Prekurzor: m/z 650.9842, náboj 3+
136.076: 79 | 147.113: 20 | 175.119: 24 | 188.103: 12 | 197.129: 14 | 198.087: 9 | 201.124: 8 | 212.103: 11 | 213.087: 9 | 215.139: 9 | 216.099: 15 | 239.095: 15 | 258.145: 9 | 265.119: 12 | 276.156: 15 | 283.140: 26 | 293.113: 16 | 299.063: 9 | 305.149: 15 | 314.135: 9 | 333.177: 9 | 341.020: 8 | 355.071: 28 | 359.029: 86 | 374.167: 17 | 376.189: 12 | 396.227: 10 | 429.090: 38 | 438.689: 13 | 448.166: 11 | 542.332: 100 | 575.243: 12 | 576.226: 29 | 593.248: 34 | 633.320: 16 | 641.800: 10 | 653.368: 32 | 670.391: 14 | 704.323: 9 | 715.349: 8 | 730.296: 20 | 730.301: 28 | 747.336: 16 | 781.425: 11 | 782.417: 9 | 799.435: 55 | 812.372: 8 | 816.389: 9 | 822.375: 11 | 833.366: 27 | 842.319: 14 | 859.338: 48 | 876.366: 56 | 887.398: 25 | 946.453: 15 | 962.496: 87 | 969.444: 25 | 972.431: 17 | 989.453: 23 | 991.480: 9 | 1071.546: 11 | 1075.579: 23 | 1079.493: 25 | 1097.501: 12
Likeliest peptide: HYM[+15.9949]QK[+43.0058]EIYEQPNAIK
Probability correct: 0.80
Next best: H[+15.9949]YMQK[+43.0058]EIYEQPNAIK 0.05
The fragments leave the site open.
Taxon: Enterobacter cloacae | Precursor neutral mass: 1949.931 Da
Peak assignments for the leading candidate: Imm-Y 136.076, y1 147.113, int PN 212.103, int YE-28 265.119, int PNA 283.140, int YE 293.113, b5^2 374.167, int PNAI 396.227, b6^2 438.689, b3 448.166, y5 542.332, b4 576.226, y6-17 653.368, y6 670.391, b5-17 730.296, b5 747.336, y7-18 781.425, y7 799.435, b6-64 812.372, b6-17 859.338, b6 876.366, y8 962.496, b7-17 972.431, b7 989.453, y9 1075.579

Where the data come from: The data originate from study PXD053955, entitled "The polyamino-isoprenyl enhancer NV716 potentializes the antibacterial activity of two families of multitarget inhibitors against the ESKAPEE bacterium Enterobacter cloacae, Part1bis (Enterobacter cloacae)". Sample species: Enterobacter cloacae. Sample conditions: strain: ATCC 23355; material: cell lysate; extract: streptavidin enrichment of click-labelled proteins. The sample was digested using trypsin. The data come from Q Exactive Plus. Processing: isotope clusters collapsed and converted to charge 1; other peaks left as measured.